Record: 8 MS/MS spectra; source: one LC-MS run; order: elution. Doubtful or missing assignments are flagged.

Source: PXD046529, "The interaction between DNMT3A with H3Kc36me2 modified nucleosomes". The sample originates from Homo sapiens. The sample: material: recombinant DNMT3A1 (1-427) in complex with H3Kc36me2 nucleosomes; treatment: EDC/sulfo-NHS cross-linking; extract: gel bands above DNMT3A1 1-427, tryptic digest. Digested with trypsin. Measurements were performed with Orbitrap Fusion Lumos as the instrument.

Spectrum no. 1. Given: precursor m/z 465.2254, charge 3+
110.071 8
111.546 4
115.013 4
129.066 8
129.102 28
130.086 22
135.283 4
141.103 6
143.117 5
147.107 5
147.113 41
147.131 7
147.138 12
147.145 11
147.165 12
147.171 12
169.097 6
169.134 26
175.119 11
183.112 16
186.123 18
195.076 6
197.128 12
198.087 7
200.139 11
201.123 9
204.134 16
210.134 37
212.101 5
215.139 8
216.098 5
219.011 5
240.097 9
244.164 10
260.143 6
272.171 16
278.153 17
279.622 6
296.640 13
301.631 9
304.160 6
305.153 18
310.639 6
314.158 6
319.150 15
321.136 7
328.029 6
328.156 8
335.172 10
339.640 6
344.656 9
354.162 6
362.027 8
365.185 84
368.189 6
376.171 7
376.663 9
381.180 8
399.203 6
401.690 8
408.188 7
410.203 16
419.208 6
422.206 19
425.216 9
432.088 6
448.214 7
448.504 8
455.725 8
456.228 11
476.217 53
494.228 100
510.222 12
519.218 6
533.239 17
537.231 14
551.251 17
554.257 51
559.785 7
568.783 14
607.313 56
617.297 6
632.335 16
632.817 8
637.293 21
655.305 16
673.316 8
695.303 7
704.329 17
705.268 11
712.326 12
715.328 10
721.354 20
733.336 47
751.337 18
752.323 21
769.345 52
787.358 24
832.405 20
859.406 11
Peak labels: 147.113 y1 +K, 278.153 y2 +M, 365.185 y3 +S, 494.228 y4 +E, 607.313 y5 +I, 304.160 y5²⁺, 721.354 y6 +N, 568.783 y9²⁺ +KE(+57.02)T, 632.817 y10²⁺ +Q, 673.316 b5, 787.358 b6 +N, 129.102 y1-H2O, 130.086 y1-NH3, 260.143 y2-H2O, 476.217 y4-H2O, 704.329 y6-NH3, 240.097 b2-H2O, 368.189 b3-H2O, 554.257 b4-H2O, 655.305 b5-H2O, 328.156 b5-H2O²⁺, 769.345 b6-H2O, 198.087 TN-H2O internal, 216.098 TN internal
Leading candidate: EQKE(+57.02)TNIESMK, 0.55 or EQK(+57.02)ETNIESMK, 0.20
The doubt is over which residue is modified.

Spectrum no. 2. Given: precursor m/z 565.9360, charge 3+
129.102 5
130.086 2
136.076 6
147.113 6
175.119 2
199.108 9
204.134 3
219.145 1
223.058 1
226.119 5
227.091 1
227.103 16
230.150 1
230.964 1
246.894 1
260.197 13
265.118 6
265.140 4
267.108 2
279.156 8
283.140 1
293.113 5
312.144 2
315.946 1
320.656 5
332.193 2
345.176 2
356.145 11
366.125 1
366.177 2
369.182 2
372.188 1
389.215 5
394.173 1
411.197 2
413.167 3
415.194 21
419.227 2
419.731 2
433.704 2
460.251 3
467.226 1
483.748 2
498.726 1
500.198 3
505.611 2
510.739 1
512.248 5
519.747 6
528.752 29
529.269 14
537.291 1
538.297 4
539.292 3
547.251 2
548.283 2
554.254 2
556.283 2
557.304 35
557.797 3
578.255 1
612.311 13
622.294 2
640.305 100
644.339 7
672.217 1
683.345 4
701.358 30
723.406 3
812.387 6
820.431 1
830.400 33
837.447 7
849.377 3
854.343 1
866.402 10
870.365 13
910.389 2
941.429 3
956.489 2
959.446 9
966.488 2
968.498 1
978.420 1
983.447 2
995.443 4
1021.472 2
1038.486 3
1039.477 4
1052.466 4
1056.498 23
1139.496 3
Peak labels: 147.113 y1 +K, 332.193 y3 +GQ, 389.215 y4 +G, 460.251 y5 +A, 557.304 y6 +P, 279.156 y6²⁺, 644.339 y7 +S, 701.358 y8 +G, 830.400 y9 +E, 959.446 y10 +E, 1056.498 y11 +P, 528.752 y11²⁺, 415.194 b3 +(+42.01)-RSE, 512.248 b4 +P, 640.305 b5 +Q, 320.656 b5²⁺, 369.182 b6²⁺ +P, 866.402 b7 +E, 433.704 b7²⁺, 995.443 b8 +E, 1052.466 b9 +G, 1139.496 b10 +S, 129.102 y1-H2O, 130.086 y1-NH3, 372.188 y4-NH3, 683.345 y8-H2O, 812.387 y9-H2O, 941.429 y10-H2O, 1038.486 y11-H2O, 1039.477 y11-NH3, 519.747 y11-H2O²⁺, 622.294 b5-H2O, 312.144 b5-NH3²⁺, 849.377 b7-NH3, 978.420 b8-NH3, 612.311 a5, 199.108 EP-CO internal, 226.119 PQ internal, 227.103 EP internal, 283.140 PAGG internal, 356.145 PEE internal, 411.197 PAGGQ internal, 413.167 PEEG internal, 500.198 PEEGS internal
Leading candidate: (+42.01)-RSEPQPEEGSPAGGQK, 0.80

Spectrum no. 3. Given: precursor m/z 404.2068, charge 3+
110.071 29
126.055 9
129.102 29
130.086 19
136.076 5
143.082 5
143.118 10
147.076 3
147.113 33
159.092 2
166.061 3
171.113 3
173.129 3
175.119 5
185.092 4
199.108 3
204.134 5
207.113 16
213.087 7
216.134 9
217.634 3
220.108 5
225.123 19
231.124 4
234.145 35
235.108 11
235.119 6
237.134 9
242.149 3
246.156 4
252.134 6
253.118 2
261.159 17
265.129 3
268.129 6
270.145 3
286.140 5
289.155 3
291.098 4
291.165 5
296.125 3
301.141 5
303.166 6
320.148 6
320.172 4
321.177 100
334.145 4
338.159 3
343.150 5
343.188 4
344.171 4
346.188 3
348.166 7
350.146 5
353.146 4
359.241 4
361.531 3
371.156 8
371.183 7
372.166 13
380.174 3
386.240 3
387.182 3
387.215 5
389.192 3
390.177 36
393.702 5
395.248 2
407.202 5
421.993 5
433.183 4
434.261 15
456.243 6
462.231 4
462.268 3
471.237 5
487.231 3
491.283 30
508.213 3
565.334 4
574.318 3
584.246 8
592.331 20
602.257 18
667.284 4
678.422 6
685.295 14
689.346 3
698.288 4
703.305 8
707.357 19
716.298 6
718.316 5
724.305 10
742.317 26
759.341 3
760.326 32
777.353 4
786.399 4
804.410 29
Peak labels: 147.113 y1 +K, 234.145 y2 +S, 321.177 y3 +S, 434.261 y4 +I, 217.634 y4²⁺, 491.283 y5 +G, 592.331 y6 +T, 707.357 y7 +D, 804.410 y8 +P, 471.237 y9²⁺ +H, 270.145 b2 +(+42.01)-QV, 407.202 b3 +H, 777.353 b7, 129.102 y1-H2O, 130.086 y1-NH3, 216.134 y2-H2O, 303.166 y3-H2O, 574.318 y6-H2O, 689.346 y7-H2O, 786.399 y8-H2O, 393.702 y8-H2O²⁺, 462.231 y9-H2O²⁺, 252.134 b2-H2O, 253.118 b2-NH3, 389.192 b3-H2O, 390.177 b3-NH3, 487.231 b4-NH3, 602.257 b5-NH3, 301.141 b5-H2O²⁺, 703.305 b6-NH3, 759.341 b7-H2O, 760.326 b7-NH3, 380.174 b7-H2O²⁺, 143.082 a1, 242.149 a2, 143.118 GI-CO internal, 171.113 GI internal, 185.092 PD-CO internal, 213.087 PD internal, 235.119 HP internal, 237.134 VH internal, 350.146 HPD internal, 371.156 PDTG internal, 110.071 H immonium
Leading candidate: (+42.01)-QVHPDTGISSK, 0.40

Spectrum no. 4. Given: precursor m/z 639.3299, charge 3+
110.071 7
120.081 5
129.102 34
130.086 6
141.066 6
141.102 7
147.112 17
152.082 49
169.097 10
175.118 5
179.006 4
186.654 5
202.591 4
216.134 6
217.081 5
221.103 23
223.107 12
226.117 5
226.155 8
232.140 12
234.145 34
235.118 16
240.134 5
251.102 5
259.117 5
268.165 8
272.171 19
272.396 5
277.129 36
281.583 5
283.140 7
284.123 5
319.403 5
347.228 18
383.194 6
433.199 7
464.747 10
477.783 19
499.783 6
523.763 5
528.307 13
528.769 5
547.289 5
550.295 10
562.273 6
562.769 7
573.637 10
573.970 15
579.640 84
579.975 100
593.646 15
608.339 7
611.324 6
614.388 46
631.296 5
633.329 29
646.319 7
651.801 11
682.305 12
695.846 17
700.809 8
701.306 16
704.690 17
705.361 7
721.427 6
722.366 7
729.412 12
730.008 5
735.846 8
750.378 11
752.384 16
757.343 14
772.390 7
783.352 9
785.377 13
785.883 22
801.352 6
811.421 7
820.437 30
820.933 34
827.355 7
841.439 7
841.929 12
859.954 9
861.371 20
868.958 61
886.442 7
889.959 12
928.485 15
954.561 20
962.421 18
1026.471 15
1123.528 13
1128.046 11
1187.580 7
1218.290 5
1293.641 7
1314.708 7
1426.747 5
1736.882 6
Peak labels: 147.112 y1 +K, 234.145 y2 +S, 347.228 y3 +I, 614.388 y6 +PAV, 729.412 y7 +D, 954.561 y9 +PK, 477.783 y9²⁺, 528.307 y10²⁺ +T, 722.366 y14²⁺, 820.437 y16²⁺ +PV, 547.289 y16³⁺, 1736.882 y17 +P, 868.958 y17²⁺, 579.640 y17³⁺, 277.129 b2 +(+42.01)-HP, 861.371 b8, 962.421 b9 +T, 1187.580 b11 +PK, 651.801 b12²⁺ +D, 735.846 b14²⁺ +PA, 785.377 b15²⁺ +V, 841.929 b16²⁺ +I, 129.102 y1-H2O, 130.086 y1-NH3, 216.134 y2-H2O, 811.421 y16-H2O²⁺, 859.954 y17-H2O²⁺, 259.117 b2-H2O, 152.082 a1, 633.329 precursor-H2O³⁺, 268.165 PAV internal, 284.123 DPA internal, 383.194 DPAV internal, 608.339 PKDPAV internal, 110.071 H immonium, 579.975 y17³⁺ isotope, 785.883 b15²⁺ isotope, 820.933 y16²⁺ isotope
Leading candidate: (+42.01)-HPPVESGDTPKDPAVISK, 0.35

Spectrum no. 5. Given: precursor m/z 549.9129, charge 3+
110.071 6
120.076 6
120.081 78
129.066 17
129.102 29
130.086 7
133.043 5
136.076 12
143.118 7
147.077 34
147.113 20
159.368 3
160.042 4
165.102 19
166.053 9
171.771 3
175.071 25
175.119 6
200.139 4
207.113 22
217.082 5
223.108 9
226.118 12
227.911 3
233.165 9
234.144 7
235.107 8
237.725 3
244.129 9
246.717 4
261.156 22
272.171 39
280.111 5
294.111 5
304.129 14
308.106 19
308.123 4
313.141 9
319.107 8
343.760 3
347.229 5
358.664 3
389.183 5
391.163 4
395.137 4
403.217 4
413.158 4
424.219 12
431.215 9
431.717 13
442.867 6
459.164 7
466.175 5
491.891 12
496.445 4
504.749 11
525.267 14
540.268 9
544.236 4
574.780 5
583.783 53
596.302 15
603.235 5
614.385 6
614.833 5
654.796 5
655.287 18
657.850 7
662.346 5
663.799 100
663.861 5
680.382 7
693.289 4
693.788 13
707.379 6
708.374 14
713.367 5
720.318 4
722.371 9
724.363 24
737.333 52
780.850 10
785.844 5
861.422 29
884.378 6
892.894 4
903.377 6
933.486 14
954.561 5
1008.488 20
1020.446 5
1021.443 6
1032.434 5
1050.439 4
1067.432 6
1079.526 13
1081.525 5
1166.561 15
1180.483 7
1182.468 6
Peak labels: 147.113 y1 +K, 261.156 y2 +N, 424.219 y3 +Y, 525.267 y4 +T, 596.302 y5 +A, 724.363 y6 +Q, 861.422 y7 +H, 431.215 y7²⁺, 1008.488 y8 +F, 504.749 y8²⁺, 1079.526 y9 +A, 540.268 y9²⁺, 1166.561 y10 +S, 583.783 y10²⁺, 663.799 y11²⁺ +C(+57.02), 442.867 y11³⁺, 737.333 y12²⁺ +F, 491.891 y12³⁺, 780.850 y13²⁺ +S, 175.071 b2 +SS, 129.102 y1-H2O, 130.086 y1-NH3, 244.129 y2-NH3, 574.780 y10-H2O²⁺, 654.796 y11-H2O²⁺, 655.287 y11-NH3²⁺, 304.129 b3-H2O, 147.077 a2, 544.236 precursor-NH3³⁺, 207.113 SF-CO internal, 235.107 SF internal, 280.111 FC(+57.02)-CO internal, 308.106 FC(+57.02) internal, 319.107 C(+57.02)SA internal, 395.137 SFC(+57.02) internal, 466.175 FC(+57.02)SA internal, 110.071 H immonium, 120.081 F immonium, 133.043 C(cam) immonium, 136.076 Y immonium
Leading candidate: SSFC(+57.02)SAFHQATYNK, 0.99

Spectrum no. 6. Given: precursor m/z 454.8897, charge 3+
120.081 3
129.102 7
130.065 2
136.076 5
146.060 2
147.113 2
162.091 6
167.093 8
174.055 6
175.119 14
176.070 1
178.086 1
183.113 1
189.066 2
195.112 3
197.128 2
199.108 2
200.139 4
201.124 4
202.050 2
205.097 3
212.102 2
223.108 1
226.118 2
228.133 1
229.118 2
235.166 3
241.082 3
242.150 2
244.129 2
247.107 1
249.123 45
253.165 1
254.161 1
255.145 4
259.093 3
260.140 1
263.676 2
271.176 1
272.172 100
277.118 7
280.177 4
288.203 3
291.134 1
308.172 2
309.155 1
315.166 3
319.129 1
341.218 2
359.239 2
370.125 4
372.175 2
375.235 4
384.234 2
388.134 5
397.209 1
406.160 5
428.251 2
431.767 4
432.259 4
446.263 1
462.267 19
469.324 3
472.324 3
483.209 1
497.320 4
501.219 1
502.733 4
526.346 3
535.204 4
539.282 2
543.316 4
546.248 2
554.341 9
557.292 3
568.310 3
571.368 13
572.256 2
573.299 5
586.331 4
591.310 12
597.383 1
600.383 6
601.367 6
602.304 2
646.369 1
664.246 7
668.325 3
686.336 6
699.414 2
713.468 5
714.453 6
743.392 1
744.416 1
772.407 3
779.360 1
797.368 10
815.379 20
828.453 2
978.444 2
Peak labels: 175.119 y1 +R, 272.172 y2 +P, 586.331 y5 +AKD, 699.414 y6 +L, 828.453 y7 +E, 277.118 b2 +(+26.02)-SY, 406.160 b3 +E, 535.204 b4 +E, 664.246 b5 +E, 546.248 b9²⁺, 254.161 y2-H2O, 255.145 y2-NH3, 249.123 a2, 200.139 AK internal, 241.082 EE-H2O internal, 244.129 KD internal, 259.093 EE internal, 315.166 AKD internal, 370.125 EEE-H2O internal, 372.175 EEL internal, 388.134 EEE internal, 428.251 LAKD internal, 501.219 EEEL internal, 136.076 Y immonium
Leading candidate: (+26.02)-SYEEELAKDPR, 0.90

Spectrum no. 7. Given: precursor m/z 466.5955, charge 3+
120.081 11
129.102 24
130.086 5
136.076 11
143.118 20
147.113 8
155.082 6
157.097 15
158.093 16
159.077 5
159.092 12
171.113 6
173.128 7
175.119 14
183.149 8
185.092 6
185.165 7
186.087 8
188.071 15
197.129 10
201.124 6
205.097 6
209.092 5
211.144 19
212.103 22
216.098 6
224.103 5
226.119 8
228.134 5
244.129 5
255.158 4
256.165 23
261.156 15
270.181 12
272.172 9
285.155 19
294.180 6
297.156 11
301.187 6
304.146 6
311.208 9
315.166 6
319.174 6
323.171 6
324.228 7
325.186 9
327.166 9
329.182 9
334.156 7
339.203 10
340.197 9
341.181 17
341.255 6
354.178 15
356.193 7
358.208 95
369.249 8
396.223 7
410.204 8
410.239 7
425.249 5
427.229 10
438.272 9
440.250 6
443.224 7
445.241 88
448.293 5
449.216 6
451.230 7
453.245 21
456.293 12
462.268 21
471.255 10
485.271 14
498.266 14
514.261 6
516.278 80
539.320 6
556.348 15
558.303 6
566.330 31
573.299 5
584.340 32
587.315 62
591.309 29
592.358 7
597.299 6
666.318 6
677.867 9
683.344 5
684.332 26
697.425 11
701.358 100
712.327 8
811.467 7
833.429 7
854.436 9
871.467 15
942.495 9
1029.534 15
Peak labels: 147.113 y1 +K, 261.156 y2 +N, 358.208 y3 +P, 445.241 y4 +S, 516.278 y5 +A, 587.315 y6 +A, 701.358 y7 +N, 871.467 y9 +GI, 942.495 y10 +A, 1029.534 y11 +S, 157.097 b2 +VG, 256.165 b3 +V, 369.249 b4 +L, 584.340 b7 +SAG, 697.425 b8 +I, 811.467 b9 +N, 130.086 y1-NH3, 244.129 y2-NH3, 340.197 y3-H2O, 341.181 y3-NH3, 427.229 y4-H2O, 498.266 y5-H2O, 285.155 y6-H2O²⁺, 683.344 y7-H2O, 684.332 y7-NH3, 854.436 y9-NH3, 438.272 b5-H2O, 566.330 b7-H2O, 129.102 a2, 341.255 a4, 556.348 a7, 143.118 GI-CO internal, 158.093 NA-CO internal, 159.077 SA internal, 171.113 GI internal, 173.128 LS-CO internal, 185.092 SP internal, 186.087 NA internal, 201.124 LS internal, 212.103 PN internal, 216.098 SAG internal, 228.134 IN internal, 270.181 GVL internal, 327.166 AASP internal, 329.182 LSAG internal, 356.193 AGIN internal
Leading candidate: VGVLSAGINAASPNK, 0.99

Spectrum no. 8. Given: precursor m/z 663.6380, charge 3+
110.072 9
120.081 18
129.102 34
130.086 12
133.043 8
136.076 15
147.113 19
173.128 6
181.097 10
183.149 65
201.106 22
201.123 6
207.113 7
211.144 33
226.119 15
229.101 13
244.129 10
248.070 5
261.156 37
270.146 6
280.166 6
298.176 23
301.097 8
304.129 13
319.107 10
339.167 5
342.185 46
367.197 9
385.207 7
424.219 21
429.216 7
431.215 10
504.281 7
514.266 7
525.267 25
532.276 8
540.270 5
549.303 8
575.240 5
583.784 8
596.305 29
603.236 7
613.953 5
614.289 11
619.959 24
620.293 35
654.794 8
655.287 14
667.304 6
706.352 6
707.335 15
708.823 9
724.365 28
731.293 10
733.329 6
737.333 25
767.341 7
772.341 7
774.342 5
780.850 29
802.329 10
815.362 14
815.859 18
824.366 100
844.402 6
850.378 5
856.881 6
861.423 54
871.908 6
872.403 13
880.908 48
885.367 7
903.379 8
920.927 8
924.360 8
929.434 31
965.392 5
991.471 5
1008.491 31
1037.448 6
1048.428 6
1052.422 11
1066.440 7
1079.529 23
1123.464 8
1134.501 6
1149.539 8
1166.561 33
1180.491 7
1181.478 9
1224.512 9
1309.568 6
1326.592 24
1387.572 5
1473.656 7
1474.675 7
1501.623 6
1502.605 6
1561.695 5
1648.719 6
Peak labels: 147.113 y1 +K, 261.156 y2 +N, 424.219 y3 +Y, 525.267 y4 +T, 596.305 y5 +A, 724.365 y6 +Q, 861.423 y7 +H, 431.215 y7²⁺, 1008.491 y8 +F, 1079.529 y9 +A, 540.270 y9²⁺, 1166.561 y10 +S, 583.784 y10²⁺, 1326.592 y11 +C(+57.02), 1473.656 y12 +F, 737.333 y12²⁺, 780.850 y13²⁺ +S, 824.366 y14²⁺ +S, 880.908 y15²⁺ +L, 929.434 y16²⁺ +P, 619.959 y16³⁺, 229.101 b2 +MP, 342.185 b3 +L, 429.216 b4 +S, 129.102 y1-H2O, 130.086 y1-NH3, 244.129 y2-NH3, 706.352 y6-H2O, 707.335 y6-NH3, 844.402 y7-NH3, 991.471 y8-NH3, 1149.539 y10-NH3, 1309.568 y11-NH3, 654.794 y11-H2O²⁺, 655.287 y11-NH3²⁺, 772.341 y13-NH3²⁺, 815.362 y14-H2O²⁺, 815.859 y14-NH3²⁺, 871.908 y15-H2O²⁺, 872.403 y15-NH3²⁺, 920.927 y16-NH3²⁺, 774.342 b14-H2O²⁺, 201.106 a2, 173.128 LS-CO internal, 183.149 PL-CO internal, 201.123 LS internal, 211.144 PL internal, 248.070 C(+57.02)S internal, 280.166 PLS-H2O internal, 298.176 PLS internal, 301.097 C(+57.02)SA-H2O internal, 319.107 C(+57.02)SA internal, 385.207 PLSS internal, 532.276 PLSSF internal, 110.072 H immonium, 120.081 F immonium, 133.043 C(cam) immonium, 136.076 Y immonium, 620.293 y16³⁺ isotope
Leading candidate: MPLSSFC(+57.02)SAFHQATYNK, 0.99